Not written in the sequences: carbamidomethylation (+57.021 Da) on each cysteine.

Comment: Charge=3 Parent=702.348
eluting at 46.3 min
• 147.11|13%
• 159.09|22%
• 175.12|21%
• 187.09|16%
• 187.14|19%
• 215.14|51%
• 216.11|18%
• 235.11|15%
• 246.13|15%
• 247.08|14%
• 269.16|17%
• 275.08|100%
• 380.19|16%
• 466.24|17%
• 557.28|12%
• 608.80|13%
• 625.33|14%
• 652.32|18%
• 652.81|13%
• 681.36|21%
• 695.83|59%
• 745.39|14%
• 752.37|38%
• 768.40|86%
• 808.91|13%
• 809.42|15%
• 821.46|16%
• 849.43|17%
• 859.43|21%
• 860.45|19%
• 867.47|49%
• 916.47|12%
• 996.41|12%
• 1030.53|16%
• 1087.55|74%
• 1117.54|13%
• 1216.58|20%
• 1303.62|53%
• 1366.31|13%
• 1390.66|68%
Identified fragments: 175.12 [y1], 187.14 [IT-CO internal], 215.14 [IT internal], 235.11 [YA internal], 247.08 [a3], 275.08 [b3], 466.24 [y4], 608.80 [y11(2+)], 652.32 [y12(2+)], 681.36 [y6], 695.83 [y13(2+)], 752.37 [y14(2+)], 768.40 [y7], 808.91 [y15(2+)], 859.43 [y16(2+)], 867.47 [y8], 1030.53 [y9], 1087.55 [y10], 1216.58 [y11], 1303.62 [y12], 1390.66 [y13]
Rank 1: GGCITLISSEGYVSSKYAGR
Estimated confidence: very strong, 99%
Formula: C90H145N25O31S
Calculated mass: 2104.0259 Da
Bond coverage: 14 of 19
Observed mass: 2104.022 Da
Order not fixed by the main ion series: G1-C3, S15-K16, Y17-G19

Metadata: The sample is from Homo sapiens. Conditions of this sample: material: urine; method: MStern blot, Q Exactive, 75 min gradient, DDA. Protein digestion was performed with trypsin. Tandem mass spectra were obtained by HCD.